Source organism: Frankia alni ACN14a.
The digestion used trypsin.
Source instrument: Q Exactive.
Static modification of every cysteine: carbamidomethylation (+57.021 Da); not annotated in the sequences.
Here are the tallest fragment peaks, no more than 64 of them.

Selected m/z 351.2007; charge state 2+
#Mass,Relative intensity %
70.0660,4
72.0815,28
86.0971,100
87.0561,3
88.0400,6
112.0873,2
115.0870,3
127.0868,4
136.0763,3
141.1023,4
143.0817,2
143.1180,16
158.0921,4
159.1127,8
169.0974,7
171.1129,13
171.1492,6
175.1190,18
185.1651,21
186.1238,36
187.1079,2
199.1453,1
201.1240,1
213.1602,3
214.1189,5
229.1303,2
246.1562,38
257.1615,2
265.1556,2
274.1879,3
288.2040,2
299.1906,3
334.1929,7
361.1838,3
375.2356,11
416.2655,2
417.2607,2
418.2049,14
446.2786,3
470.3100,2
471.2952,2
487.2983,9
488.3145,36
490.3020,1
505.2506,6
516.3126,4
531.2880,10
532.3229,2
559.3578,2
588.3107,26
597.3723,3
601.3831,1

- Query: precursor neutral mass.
  M = (m/z − 1.00728) × 2 = 700.387 Da.

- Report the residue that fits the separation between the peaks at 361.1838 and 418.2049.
  Gap: 57.0211 | Match: glycine (G) | Residue mass: 57.0215

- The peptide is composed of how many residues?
  7 residues long.

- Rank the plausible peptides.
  {"LGLGDAR": "99%"}

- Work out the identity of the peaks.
  86.0971 immonium L/I
88.0400 immonium D
112.0873 immonium R-NH3
143.1180 a2+
158.0921 y1-NH3+
171.1129 b2+
175.1190 y1+
229.1303 y2-NH3+
246.1562 y2+
361.1838 y3+
418.2049 y4+
531.2880 y5+
588.3107 y6+